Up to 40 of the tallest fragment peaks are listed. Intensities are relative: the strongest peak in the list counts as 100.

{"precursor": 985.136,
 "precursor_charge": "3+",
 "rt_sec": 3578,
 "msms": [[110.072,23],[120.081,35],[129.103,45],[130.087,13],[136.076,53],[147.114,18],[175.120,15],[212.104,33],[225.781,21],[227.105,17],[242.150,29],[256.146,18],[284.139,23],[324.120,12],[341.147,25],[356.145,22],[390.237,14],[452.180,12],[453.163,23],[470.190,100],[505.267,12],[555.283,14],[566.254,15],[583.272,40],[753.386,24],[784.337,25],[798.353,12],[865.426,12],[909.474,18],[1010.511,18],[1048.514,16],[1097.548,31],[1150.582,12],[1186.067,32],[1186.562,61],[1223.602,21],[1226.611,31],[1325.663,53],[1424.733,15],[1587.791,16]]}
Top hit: NPEEIPWGEAGADYVVESTGVFTDKDK
Chance of being right: 90%
PTMs: none | Monoisotopic mass: 2952.3665 Da | Matched intensity: 82% | Bonds covered: 15 of 26 | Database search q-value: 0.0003 | Measured neutral mass: 2952.386 Da | Residues whose order the peaks leave open: N1-P2, P6-D13, G20-V21, F22-T23, K25-D26
Peak annotations: 470.190 b(4); 1186.562 y(22)++ isotope; 1325.663 y(12); 136.076 immonium Y; 129.103 y(1)-H2O; 583.272 b(5); 120.081 immonium F; 212.104 b(2); 1186.067 y(22)++; 1097.548 y(10); 1226.611 y(11); 341.147 b(3); 753.386 y(6); 284.139 internal-PW; 453.163 b(4)-NH3; 356.145 internal-PEE; 909.474 y(8); 1010.511 y(9); 256.146 internal-PW-CO; 147.114 y(1); 227.105 internal-PE; 1587.791 y(14); 1424.733 y(13); 566.254 b(5)-NH3; 390.237 y(3); 555.283 a(5); 130.087 y(1)-NH3; 505.267 y(4); 452.180 b(4)-H2O; 324.120 b(3)-NH3

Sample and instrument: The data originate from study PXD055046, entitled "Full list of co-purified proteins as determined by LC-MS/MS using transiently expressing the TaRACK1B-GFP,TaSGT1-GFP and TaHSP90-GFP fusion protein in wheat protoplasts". Source species: Triticum aestivum. Proteins were digested with trypsin. Fragmentation used: HCD.